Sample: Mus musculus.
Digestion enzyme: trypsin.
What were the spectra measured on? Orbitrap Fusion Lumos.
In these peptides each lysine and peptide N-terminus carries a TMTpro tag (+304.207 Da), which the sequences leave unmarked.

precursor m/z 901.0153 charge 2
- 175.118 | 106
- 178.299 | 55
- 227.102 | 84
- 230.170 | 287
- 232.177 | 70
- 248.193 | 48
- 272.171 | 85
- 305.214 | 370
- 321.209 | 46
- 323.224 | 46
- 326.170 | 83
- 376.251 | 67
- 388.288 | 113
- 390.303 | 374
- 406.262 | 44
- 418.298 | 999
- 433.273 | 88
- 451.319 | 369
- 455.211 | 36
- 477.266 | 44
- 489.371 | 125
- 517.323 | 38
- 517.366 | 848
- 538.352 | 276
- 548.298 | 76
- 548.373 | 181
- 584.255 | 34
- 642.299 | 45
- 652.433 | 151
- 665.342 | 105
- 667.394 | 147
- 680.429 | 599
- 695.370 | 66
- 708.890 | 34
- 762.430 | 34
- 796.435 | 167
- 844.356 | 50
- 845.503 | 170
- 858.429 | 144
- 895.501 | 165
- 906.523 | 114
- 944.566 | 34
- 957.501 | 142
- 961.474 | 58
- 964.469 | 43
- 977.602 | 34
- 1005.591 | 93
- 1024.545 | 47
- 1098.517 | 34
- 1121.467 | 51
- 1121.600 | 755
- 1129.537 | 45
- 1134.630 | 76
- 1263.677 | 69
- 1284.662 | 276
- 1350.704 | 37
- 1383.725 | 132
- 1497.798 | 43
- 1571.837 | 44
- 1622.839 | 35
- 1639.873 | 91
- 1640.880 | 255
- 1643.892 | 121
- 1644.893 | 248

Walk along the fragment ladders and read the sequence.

Charge 2+ and m/z 901.0153 put the neutral mass of the precursor at 1800.016 Da.

The y series goes from the C-terminus, and its starting value is water plus a proton (19.018):
y1 451.319: +432.301 = K(+304.21)
y2 538.352: +87.033 = S
y3 667.394: +129.042 = E
y4 796.435: +129.041 = E
y5 895.501: +99.066 = V
y6 1024.545: +129.044 = E
y7 1121.600: +97.055 = P
y8 1284.662: +163.062 = Y
y9 1383.725: +99.063 = V
Going from the last y ion to the whole peptide (MH+): 417.30 = L/I with the terminal +304.21

For the b series, read from the N-terminus and start from a proton (1.007):
b1 418.298: +417.291 = L/I with the terminal +304.21
b2 517.366: +99.068 = V
b3 680.429: +163.063 = Y
b5 906.523: +226.094 = maybe E + P; order not shown
b6 1005.591: +99.068 = V
b7 1134.630: +129.039 = E
b8 1263.677: +129.047 = E
b9 1350.704: +87.027 = S
Gap from the last b ion to MH+ - H2O: 432.31 = K(+304.21)

We match the spectrum to LVYPEVEESK, calculated mass 1800.017 Da. Caveat: nothing in these steps tells L from I.

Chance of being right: 99%
Explained peaks:
227.102 → int(PE)
305.214 → cleaved tag
326.170 → int(PEV)
390.303 → a1
418.298 → b1
451.319 → y1
455.211 → int(PEVE)
489.371 → a2
517.366 → b2
538.352 → y2
584.255 → int(PEVEE)
652.433 → a3
667.394 → y3
680.429 → b3
796.435 → y4
895.501 → y5
906.523 → b5
977.602 → a6
1005.591 → b6
1024.545 → y6
1121.600 → y7
1134.630 → b7
1263.677 → b8
1284.662 → y8
1350.704 → b9
1383.725 → y9